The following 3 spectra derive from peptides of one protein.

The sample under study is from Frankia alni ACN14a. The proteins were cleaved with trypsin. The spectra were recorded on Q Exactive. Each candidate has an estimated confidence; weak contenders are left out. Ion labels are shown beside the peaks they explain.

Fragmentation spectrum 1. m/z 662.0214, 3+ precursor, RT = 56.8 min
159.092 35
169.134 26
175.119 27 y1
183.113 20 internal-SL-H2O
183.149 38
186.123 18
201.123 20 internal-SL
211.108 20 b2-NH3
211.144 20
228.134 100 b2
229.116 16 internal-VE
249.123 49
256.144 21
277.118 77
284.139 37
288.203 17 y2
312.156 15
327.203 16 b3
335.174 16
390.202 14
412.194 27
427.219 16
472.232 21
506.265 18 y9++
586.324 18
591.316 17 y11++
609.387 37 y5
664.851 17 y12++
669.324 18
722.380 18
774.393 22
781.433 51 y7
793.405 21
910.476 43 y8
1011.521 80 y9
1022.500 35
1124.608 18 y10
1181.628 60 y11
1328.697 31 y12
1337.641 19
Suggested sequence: INVESLFGLTEGDAHILR
Posterior probability: 0.99

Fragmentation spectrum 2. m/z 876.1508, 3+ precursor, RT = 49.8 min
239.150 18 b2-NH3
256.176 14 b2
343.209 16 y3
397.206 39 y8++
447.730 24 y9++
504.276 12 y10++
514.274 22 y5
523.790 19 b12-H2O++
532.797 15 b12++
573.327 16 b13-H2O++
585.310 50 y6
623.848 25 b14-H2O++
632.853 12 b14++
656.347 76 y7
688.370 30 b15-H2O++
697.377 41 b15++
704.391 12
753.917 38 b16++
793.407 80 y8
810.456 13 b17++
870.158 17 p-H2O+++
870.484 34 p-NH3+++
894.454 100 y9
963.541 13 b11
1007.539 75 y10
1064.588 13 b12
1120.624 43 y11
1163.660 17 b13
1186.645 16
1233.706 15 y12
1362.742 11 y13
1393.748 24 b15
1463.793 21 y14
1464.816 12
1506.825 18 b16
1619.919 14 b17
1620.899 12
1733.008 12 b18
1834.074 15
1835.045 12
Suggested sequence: VRPAGPVGGTATVTELLLTHAAGNPAR
Posterior probability: 0.99

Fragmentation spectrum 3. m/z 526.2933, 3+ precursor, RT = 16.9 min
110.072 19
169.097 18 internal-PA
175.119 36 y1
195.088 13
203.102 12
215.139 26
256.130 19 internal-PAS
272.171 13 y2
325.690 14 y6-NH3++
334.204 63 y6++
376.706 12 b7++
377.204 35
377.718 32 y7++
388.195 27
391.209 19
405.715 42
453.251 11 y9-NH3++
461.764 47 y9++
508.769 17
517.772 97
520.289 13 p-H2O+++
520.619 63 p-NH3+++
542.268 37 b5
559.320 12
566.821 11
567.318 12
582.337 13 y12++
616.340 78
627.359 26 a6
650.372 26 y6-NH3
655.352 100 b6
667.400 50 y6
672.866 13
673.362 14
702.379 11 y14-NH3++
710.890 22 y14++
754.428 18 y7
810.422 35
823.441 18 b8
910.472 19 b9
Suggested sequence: RQEAGLPASPAARPR
Posterior probability: 0.99

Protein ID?
carbonic anhydrase (FRAAL1222, Q0RRD7).

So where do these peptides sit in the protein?
VRPAGPVGGTATVTELLLTHAAGNPAR (25-51), RQEAGLPASPAARPR (52-66), INVESLFGLTEGDAHILR (79-96).

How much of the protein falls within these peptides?
60 of 202 residues (30%).